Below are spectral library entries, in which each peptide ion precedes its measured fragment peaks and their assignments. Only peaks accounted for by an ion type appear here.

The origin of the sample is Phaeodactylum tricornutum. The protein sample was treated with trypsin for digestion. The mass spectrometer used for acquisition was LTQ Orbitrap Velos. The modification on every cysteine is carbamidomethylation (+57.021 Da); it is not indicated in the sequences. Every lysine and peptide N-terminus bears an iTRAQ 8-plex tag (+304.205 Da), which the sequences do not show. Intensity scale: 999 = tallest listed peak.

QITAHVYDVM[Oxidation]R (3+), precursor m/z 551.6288
mz:110.071 | y:999 | id:imm H; mz:175.119 | y:139 | id:y1; mz:181.108 | y:42 | id:AH-CO internal; mz:209.102 | y:52 | id:AH internal; mz:209.140 | y:82 | id:HV-CO internal; mz:237.135 | y:79 | id:HV internal; mz:357.225 | y:210 | id:y3-CH4SO; mz:421.224 | y:106 | id:y3;
mz:428.252 | y:516 | id:b5²⁺; mz:433.269 | y:539 | id:b1; mz:436.224 | y:131 | id:y7-CH4SO²⁺; mz:468.223 | y:120 | id:y7²⁺; mz:472.251 | y:119 | id:y4-CH4SO; mz:477.786 | y:144 | id:b6²⁺; mz:518.362 | y:40 | id:a2; mz:530.296 | y:559 | id:precursor-CH4SO³⁺;
mz:536.248 | y:55 | id:y4; mz:546.353 | y:218 | id:b2; mz:559.315 | y:51 | id:b7²⁺; mz:616.831 | y:210 | id:b8²⁺; mz:629.389 | y:142 | id:b3-H2O; mz:635.314 | y:614 | id:y5-CH4SO; mz:647.400 | y:228 | id:b3; mz:690.444 | y:80 | id:a4;
mz:699.312 | y:348 | id:y5; mz:700.423 | y:163 | id:b4-H2O; mz:718.438 | y:696 | id:b4; mz:734.383 | y:501 | id:y6-CH4SO; mz:798.387 | y:258 | id:y6; mz:855.496 | y:84 | id:b5; mz:871.441 | y:164 | id:y7-CH4SO; mz:935.445 | y:63 | id:y7;
mz:942.477 | y:85 | id:y8-CH4SO; mz:1006.481 | y:37 | id:y8; mz:1043.521 | y:59 | id:y9-CH4SO
Conf.: high, 99%

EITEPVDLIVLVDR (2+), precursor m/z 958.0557
mz:112.087 | y:36 | id:imm R-NH3; mz:158.092 | y:44 | id:y1-NH3; mz:169.133 | y:43 | id:PV-CO internal; mz:175.119 | y:776 | id:y1; mz:197.129 | y:36 | id:PV internal; mz:213.160 | y:76 | id:IV internal; mz:273.119 | y:83 | id:y2-NH3; mz:290.145 | y:62 | id:y2;
mz:305.210 | y:85 | id:cleaved tag; mz:312.155 | y:317 | id:PVD internal; mz:326.243 | y:72 | id:LIV internal; mz:372.188 | y:53 | id:y3-NH3; mz:389.214 | y:69 | id:y3; mz:406.256 | y:126 | id:a1; mz:425.239 | y:208 | id:PVDL internal; mz:434.252 | y:999 | id:b1;
mz:441.269 | y:45 | id:VDLI internal; mz:502.299 | y:105 | id:y4; mz:519.340 | y:95 | id:a2; mz:538.324 | y:144 | id:PVDLI internal; mz:547.336 | y:246 | id:b2; mz:601.367 | y:97 | id:y5; mz:630.374 | y:90 | id:b3-H2O; mz:648.383 | y:127 | id:b3;
mz:714.451 | y:71 | id:y6; mz:749.435 | y:57 | id:a4; mz:777.425 | y:243 | id:b4; mz:827.534 | y:590 | id:y7; mz:942.561 | y:95 | id:y8; mz:1088.574 | y:145 | id:b7; mz:1138.683 | y:504 | id:y10; mz:1201.660 | y:75 | id:b8;
mz:1267.725 | y:112 | id:y11; mz:1368.771 | y:236 | id:y12; mz:1481.854 | y:206 | id:y13
Conf.: high, 99%

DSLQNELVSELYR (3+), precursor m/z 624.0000
mz:101.071 | y:60 | id:imm Q; mz:102.055 | y:94 | id:imm E; mz:136.076 | y:59 | id:imm Y; mz:175.119 | y:98 | id:y1; mz:226.083 | y:50 | id:NE-H2O internal; mz:243.108 | y:44 | id:QN internal; mz:244.093 | y:162 | id:NE internal; mz:305.210 | y:101 | id:cleaved tag;
mz:338.182 | y:81 | id:y2; mz:383.708 | y:47 | id:y6²⁺; mz:420.237 | y:86 | id:b1; mz:431.730 | y:226 | id:y7-NH3²⁺; mz:489.261 | y:44 | id:b2-H2O; mz:496.252 | y:682 | id:y8-NH3²⁺; mz:507.269 | y:246 | id:b2; mz:552.795 | y:104 | id:y9-H2O²⁺;
mz:580.309 | y:150 | id:y4; mz:618.325 | y:58 | id:precursor-NH3³⁺; mz:620.353 | y:386 | id:b3; mz:667.340 | y:999 | id:y5; mz:748.410 | y:477 | id:b4; mz:766.408 | y:993 | id:y6; mz:862.453 | y:158 | id:b5; mz:879.492 | y:479 | id:y7;
mz:974.460 | y:76 | id:b6-NH3; mz:991.496 | y:479 | id:b6; mz:1008.537 | y:117 | id:y8; mz:1087.550 | y:73 | id:b7-NH3; mz:1104.578 | y:215 | id:b7; mz:1122.577 | y:196 | id:y9
Conf.: high, 99%

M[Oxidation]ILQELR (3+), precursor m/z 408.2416
mz:101.071 | y:29 | id:imm Q; mz:158.092 | y:51 | id:y1-NH3; mz:175.119 | y:184 | id:y1; mz:199.180 | y:29 | id:IL-CO internal; mz:227.174 | y:18 | id:IL internal; mz:240.098 | y:21 | id:QE-H2O internal; mz:242.150 | y:27 | id:LQ internal; mz:258.108 | y:36 | id:QE internal;
mz:264.150 | y:29 | id:y4-H2O²⁺; mz:271.176 | y:54 | id:y2-NH3; mz:288.203 | y:256 | id:y2; mz:305.210 | y:216 | id:cleaved tag; mz:371.192 | y:36 | id:LQE internal; mz:386.909 | y:15 | id:precursor-CH4SO³⁺; mz:399.236 | y:20 | id:y3-H2O; mz:417.245 | y:171 | id:y3;
mz:452.245 | y:999 | id:b1; mz:501.331 | y:39 | id:b2-CH4SO; mz:527.293 | y:91 | id:y4-H2O; mz:528.277 | y:143 | id:y4-NH3; mz:537.334 | y:116 | id:a2; mz:545.304 | y:853 | id:y4; mz:565.328 | y:332 | id:b2; mz:641.361 | y:30 | id:y5-NH3;
mz:658.387 | y:364 | id:y5; mz:771.472 | y:186 | id:y6
Conf.: high, 99%